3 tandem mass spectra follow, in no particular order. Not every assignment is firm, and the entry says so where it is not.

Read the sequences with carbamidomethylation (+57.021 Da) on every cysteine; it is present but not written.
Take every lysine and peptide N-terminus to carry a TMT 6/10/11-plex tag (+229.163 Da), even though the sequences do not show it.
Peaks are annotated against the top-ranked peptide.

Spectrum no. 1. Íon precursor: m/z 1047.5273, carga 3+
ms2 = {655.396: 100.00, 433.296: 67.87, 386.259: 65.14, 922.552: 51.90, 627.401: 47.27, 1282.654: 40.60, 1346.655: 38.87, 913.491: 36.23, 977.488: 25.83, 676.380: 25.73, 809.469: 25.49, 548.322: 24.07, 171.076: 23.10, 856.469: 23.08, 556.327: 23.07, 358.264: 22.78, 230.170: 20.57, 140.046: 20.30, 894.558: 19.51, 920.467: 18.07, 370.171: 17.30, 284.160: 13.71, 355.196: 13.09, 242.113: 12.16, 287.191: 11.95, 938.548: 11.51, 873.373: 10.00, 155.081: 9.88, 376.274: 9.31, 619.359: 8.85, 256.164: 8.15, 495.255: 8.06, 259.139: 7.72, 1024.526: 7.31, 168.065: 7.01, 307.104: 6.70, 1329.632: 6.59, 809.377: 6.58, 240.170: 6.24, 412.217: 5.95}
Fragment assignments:
y1 +K	376.274
y2 +G	433.296
y3 +D	548.322
y4 +A	619.359
y5 +G	676.380
y7 +PM(ox)	920.467
y8 +G	977.488
y12	1346.655
b1 +G	287.191
b2 +V	386.259
b4 +P(ox)G	556.327
b5 +V	655.396
b7 +PG	809.469
b8 +I	922.552
y7-CH4SO	856.469
y8-CH4SO	913.491
y12-CH4SO	1282.654
y12-NH3	1329.632
a2	358.264
a5	627.401
a8	894.558
PG internal	155.081
P(ox)G internal	171.076
P(ox)GA internal	242.113
GIP(ox) internal	284.160
P(ox)GLA internal	355.196
P(ox)GAQ internal	370.171
P(ox)GLAG internal	412.217
intact tag	230.170
Peptide matches:
* GVP(ox)GVPGIP(ox)GLAGM(ox)QGEP(ox)GAQGPM(ox)GADGK - 0.50
* GVP(ox)GVPGIP(ox)GLAGM(ox)QGEP(ox)GAQGP(ox)MGADGK - 0.25

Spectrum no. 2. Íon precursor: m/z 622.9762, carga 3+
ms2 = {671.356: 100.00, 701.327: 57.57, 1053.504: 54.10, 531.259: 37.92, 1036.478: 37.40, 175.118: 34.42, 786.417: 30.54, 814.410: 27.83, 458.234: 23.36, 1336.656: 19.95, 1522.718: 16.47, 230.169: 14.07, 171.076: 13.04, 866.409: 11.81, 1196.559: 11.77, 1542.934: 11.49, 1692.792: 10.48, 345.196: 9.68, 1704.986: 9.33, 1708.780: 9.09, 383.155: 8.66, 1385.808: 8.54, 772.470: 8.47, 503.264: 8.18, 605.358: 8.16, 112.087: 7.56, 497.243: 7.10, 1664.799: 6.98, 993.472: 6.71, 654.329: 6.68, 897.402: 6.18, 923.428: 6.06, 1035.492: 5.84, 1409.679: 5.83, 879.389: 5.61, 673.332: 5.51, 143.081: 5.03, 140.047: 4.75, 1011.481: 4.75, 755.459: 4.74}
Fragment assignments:
y1 +R	175.118
y4 +PGE	458.234
y6 +GR	671.356
y10	1053.504
y13 +P(ox)GI	1336.656
y15 +GE	1522.718
b1 +D	345.196
b3 +GE	531.259
b5 +P(ox)G	701.327
b6 +I	814.410
b10	1196.559
b12 +GR	1409.679
b15 +PGE	1692.792
y6-NH3	654.329
y8-NH3	866.409
y9-NH3	923.428
y10-H2O	1035.492
y10-NH3	1036.478
a3	503.264
a5	673.332
a6	786.417
a15	1664.799
P(ox)G-CO internal	143.081
P(ox)G internal	171.076
P(ox)GPD internal	383.155
imm. R-NH3	112.087
intact tag	230.169
Peptide matches:
* DGEP(ox)GIP(ox)GPDGRPGER - 0.40

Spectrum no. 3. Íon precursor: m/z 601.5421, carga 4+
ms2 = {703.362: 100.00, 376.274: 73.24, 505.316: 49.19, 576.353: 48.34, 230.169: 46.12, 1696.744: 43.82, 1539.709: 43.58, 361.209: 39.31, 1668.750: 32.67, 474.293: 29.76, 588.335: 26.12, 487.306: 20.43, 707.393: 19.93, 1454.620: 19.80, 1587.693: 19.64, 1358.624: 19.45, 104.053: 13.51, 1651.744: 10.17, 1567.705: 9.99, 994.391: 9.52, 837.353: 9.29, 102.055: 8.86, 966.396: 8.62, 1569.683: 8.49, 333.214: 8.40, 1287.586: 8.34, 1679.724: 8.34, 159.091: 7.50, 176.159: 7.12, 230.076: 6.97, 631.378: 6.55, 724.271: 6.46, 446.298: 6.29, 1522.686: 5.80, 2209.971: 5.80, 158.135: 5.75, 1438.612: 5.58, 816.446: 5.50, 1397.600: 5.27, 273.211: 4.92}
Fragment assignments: none
Peptide matches: none found

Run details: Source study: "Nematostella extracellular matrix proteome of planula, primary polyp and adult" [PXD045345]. The sample was prepared from Nematostella vectensis. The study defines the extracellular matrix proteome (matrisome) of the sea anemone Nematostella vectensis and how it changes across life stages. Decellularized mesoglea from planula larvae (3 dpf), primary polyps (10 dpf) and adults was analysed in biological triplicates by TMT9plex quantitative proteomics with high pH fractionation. Digestion protease: trypsin. The instrument used was Q Exactive.